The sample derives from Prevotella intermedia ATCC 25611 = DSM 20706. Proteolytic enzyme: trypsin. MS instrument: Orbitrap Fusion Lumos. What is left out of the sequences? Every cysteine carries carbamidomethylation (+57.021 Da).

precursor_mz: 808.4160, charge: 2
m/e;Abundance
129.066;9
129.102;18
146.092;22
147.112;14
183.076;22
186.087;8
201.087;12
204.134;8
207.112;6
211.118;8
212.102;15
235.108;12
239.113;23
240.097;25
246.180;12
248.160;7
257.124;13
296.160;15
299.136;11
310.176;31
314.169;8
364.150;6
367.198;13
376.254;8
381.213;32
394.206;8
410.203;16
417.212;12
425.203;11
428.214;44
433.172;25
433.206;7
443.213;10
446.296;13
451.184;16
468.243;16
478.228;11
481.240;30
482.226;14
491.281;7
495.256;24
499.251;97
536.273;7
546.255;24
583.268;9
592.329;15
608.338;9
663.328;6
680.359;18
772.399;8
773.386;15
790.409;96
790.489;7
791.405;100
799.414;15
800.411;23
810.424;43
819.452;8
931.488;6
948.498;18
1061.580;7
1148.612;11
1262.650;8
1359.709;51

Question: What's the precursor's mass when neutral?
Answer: Taking the proton mass 1.00728 off the m/z and then multiplying by 2 gives 1614.817 Da.

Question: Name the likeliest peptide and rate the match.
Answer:
1. QQPNSIENITDKTK: 99%

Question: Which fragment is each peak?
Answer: 129.102: y1-H2O, 147.112: y1, 239.113: b2-H2O, 240.097: b2-NH3, 248.160: y2, 257.124: b2, 299.136: PNS internal, 376.254: y3, 491.281: y4, 592.329: y5, 680.359: y12^2+, 799.414: prec-H2O^2+, 819.452: y7, 948.498: y8, 1061.580: y9, 1148.612: y10, 1262.650: y11, 1359.709: y12

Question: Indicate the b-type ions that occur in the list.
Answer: b2.

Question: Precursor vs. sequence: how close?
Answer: Taking 808.4179 as the calculated m/z, the error equals -2.4 ppm.

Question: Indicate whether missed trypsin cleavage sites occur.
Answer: Total missed: 1 (after K12).

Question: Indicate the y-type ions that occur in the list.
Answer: y1, y2, y3, y4, y5, y7, y8, y9, y10, y11 and y12.